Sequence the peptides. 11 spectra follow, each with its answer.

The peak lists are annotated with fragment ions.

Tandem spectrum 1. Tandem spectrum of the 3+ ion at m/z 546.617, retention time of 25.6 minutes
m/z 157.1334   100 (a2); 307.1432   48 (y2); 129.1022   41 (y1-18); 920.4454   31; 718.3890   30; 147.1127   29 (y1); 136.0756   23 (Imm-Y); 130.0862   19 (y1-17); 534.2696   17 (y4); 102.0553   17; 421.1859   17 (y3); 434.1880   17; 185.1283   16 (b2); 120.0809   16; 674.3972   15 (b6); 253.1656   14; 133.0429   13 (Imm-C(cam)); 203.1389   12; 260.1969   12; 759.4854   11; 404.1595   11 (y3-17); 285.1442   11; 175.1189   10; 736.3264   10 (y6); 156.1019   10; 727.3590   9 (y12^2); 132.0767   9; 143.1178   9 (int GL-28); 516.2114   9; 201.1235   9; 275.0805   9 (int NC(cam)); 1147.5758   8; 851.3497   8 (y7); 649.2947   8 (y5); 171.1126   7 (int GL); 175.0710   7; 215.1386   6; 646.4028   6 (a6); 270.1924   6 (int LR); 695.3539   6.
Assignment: AILRYGLDSDLNC(cam)K (confidence 0.99)
Elemental formula: C70H116N20O23S
Backbone bonds with an ion: 9 of 13
Observed mass: 1636.829 Da
Stretches of unproven order: A1-I2, L3-G6

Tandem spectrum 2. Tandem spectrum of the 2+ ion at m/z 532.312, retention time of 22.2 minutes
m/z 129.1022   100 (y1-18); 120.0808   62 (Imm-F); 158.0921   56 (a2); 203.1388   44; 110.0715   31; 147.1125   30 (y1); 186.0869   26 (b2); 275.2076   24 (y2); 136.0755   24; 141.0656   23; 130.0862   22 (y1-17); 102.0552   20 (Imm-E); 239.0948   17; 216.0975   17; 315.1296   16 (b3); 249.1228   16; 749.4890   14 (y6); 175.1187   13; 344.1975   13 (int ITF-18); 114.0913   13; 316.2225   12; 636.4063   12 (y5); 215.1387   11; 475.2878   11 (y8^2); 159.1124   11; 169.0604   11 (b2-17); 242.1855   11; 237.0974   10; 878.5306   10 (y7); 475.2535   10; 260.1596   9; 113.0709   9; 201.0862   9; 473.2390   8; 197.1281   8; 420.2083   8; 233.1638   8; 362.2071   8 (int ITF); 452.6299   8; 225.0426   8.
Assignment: NAEITFIKK (confidence 0.99)
Elemental formula: C49H82N12O14
Backbone bonds with an ion: 6 of 8
Taxon: Equus caballus
Observed mass: 1062.609 Da
Stretches of unproven order: T5-I7

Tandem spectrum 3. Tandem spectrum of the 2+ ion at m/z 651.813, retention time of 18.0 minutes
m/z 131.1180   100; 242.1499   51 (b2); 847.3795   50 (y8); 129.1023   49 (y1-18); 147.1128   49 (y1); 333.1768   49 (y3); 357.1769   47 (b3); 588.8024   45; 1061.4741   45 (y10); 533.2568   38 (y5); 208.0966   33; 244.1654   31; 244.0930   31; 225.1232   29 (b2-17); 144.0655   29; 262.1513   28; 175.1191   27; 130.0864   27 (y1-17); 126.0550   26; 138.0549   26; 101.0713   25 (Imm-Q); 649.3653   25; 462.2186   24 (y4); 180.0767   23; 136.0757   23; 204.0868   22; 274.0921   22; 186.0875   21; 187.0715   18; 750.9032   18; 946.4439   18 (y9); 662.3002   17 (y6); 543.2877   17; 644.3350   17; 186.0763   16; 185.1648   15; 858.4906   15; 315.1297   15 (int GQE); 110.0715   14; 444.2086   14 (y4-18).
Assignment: LQDVGQEAEGEK (confidence 0.99)
Elemental formula: C53H87N15O23
Backbone bonds with an ion: 8 of 11
Observed mass: 1301.611 Da
Stretches of unproven order: L1-Q2, G5-Q6, G10-E11

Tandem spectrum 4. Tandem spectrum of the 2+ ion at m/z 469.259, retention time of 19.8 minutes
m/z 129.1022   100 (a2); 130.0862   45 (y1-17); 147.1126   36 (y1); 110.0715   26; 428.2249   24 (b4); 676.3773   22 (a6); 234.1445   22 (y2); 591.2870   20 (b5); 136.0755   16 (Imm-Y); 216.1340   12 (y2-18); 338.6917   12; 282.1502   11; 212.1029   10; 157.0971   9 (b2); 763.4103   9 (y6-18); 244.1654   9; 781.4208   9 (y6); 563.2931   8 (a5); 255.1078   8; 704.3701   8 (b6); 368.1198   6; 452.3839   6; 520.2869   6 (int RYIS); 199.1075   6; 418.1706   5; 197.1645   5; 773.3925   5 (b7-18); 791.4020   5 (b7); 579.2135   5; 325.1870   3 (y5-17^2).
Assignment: GVDRYISK (confidence 0.99)
Elemental formula: C41H68N12O13
Backbone bonds with an ion: 5 of 7
Observed mass: 936.503 Da
Stretches of unproven order: G1-V2, D3-R4

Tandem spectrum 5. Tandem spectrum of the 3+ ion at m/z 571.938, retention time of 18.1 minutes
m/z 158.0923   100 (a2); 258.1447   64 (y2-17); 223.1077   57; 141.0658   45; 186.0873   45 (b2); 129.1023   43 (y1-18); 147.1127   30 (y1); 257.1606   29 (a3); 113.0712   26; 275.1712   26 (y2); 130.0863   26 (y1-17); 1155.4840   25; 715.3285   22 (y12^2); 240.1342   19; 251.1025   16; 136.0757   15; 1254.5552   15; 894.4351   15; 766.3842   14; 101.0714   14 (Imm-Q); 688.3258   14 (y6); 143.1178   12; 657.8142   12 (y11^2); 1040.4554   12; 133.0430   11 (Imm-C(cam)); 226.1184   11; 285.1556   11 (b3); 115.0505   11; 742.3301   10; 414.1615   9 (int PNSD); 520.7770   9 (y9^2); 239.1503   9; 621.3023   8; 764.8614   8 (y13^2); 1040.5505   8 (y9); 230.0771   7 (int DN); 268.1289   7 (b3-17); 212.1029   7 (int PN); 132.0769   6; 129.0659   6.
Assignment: NAVDNC(cam)PRVPNSDQK (confidence 0.99)
Elemental formula: C68H112N24O26S
Backbone bonds with an ion: 7 of 14
Taxon: Equus caballus
Observed mass: 1712.792 Da
Stretches of unproven order: N1-A2, N5-C6, P7-V9, P10-D13

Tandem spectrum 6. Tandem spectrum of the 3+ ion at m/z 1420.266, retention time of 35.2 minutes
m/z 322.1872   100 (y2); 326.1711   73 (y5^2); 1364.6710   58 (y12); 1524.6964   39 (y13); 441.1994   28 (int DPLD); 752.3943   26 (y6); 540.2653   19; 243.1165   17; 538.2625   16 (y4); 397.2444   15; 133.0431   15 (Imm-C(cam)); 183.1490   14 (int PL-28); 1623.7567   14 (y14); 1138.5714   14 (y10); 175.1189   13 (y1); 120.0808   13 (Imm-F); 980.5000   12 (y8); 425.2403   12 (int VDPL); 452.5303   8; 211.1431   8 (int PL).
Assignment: DSDGNGVGDVC(cam)EDDFDNDAVVDPLDVC(cam)PESAEVTLTDFR (confidence 0.90)
Elemental formula: C175H264N46O74S2
Backbone bonds with an ion: 10 of 38
Taxon: Equus caballus
Observed mass: 4257.776 Da
Stretches of unproven order: D1-D25, P28-E29, S30-A31, E32-V33, T36-D37

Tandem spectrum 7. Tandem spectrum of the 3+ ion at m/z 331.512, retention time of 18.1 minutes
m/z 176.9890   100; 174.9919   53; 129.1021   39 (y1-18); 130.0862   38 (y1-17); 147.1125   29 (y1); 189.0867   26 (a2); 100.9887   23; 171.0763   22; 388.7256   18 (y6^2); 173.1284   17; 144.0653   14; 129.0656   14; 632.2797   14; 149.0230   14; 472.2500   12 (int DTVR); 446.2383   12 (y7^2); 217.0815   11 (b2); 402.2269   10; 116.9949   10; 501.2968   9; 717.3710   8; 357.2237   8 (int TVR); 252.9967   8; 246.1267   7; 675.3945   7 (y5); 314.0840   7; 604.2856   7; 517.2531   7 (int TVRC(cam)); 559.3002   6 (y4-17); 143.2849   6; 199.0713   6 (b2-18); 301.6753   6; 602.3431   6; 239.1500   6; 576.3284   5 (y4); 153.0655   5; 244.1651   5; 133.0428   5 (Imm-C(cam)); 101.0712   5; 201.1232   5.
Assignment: TDTVRC(cam)IK (confidence 0.99)
Elemental formula: C40H73N13O14S
Backbone bonds with an ion: 5 of 7
Taxon: Equus caballus
Observed mass: 991.514 Da
Stretches of unproven order: R5-I7

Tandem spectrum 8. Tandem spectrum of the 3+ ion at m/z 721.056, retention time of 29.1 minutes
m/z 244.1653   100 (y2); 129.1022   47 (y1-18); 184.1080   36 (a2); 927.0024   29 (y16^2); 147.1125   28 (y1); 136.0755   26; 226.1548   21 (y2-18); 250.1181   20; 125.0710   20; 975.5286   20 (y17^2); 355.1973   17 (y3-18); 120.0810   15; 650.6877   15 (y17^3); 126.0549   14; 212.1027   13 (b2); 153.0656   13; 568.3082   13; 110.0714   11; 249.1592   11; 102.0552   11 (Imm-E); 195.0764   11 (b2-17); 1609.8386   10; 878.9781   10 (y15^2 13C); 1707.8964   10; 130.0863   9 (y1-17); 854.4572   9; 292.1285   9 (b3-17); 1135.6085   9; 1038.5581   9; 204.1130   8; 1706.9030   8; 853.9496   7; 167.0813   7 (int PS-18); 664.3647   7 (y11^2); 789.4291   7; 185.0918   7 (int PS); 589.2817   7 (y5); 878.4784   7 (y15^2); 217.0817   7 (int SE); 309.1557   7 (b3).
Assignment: NPPPSEVLRIQDILSEEPK (confidence 0.90)
Elemental formula: C95H157N25O32
Backbone bonds with an ion: 7 of 18
Taxon: Equus caballus
Observed mass: 2160.146 Da
Stretches of unproven order: N1-P2, S5-L8, R9-L14, S15-E17

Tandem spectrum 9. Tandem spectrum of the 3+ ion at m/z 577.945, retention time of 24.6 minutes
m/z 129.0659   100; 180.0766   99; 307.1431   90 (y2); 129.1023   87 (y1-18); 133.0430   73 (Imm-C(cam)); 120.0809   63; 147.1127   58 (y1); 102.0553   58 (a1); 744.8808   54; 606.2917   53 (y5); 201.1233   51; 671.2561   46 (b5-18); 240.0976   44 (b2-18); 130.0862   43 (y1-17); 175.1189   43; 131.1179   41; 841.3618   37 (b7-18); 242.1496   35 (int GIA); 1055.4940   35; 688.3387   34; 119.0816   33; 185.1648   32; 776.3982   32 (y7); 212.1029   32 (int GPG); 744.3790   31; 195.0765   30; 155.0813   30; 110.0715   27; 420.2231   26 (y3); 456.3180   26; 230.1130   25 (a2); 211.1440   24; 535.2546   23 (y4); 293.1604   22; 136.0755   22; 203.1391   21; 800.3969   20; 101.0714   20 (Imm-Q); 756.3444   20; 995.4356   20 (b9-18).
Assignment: EQC(cam)DRLGPGIADLC(cam)K (confidence 0.90)
Elemental formula: C70H118N22O25S2
Backbone bonds with an ion: 6 of 14
Taxon: Equus caballus
Observed mass: 1730.813 Da
Stretches of unproven order: E1-P8, G9-I10

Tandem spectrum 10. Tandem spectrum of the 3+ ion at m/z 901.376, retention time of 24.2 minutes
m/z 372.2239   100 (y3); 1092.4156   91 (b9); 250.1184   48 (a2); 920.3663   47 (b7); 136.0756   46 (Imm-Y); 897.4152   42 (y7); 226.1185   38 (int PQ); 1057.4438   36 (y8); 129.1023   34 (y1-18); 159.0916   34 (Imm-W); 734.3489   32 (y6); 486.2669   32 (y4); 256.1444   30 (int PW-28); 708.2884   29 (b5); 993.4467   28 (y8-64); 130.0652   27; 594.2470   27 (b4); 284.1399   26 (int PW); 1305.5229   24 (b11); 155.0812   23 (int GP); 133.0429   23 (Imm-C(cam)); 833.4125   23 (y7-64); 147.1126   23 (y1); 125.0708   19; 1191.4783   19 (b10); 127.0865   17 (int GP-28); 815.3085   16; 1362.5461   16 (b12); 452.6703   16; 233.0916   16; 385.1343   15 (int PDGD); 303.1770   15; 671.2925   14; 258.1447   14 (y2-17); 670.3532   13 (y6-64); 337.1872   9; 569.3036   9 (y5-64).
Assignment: NYC(cam)RNPDGDVNGPWC(cam)YTM(ox)NPQK (confidence 0.99)
Elemental formula: C113H164N34O38S3
Backbone bonds with an ion: 13 of 21
Taxon: Equus caballus
Observed mass: 2701.106 Da
Stretches of unproven order: N1-R4, P6-D7, G8-D9, P13-W14, T17-M18, P20-Q21

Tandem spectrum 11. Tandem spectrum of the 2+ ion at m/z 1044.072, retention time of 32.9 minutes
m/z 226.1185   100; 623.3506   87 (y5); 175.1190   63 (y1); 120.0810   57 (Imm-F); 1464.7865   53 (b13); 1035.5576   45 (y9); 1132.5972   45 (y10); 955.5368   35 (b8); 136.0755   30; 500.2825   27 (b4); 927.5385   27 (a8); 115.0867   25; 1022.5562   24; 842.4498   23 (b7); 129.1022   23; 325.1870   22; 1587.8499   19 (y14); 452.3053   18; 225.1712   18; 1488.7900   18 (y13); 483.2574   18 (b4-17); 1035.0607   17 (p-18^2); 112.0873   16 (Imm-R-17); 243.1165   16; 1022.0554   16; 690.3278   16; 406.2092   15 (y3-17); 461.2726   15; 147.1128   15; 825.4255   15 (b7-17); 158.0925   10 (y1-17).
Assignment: RITEVWGIPSPIDTVFTR (confidence 0.90)
Elemental formula: C96H151N25O27
Backbone bonds with an ion: 7 of 17
Taxon: Equus caballus
Observed mass: 2086.129 Da
Stretches of unproven order: R1-E4, W6-G7, S10-D13, T14-T17

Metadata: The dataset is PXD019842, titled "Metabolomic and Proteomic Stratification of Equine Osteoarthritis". The material is from Equus caballus. The peptides result from digestion with trypsin. Instrument | Q Exactive.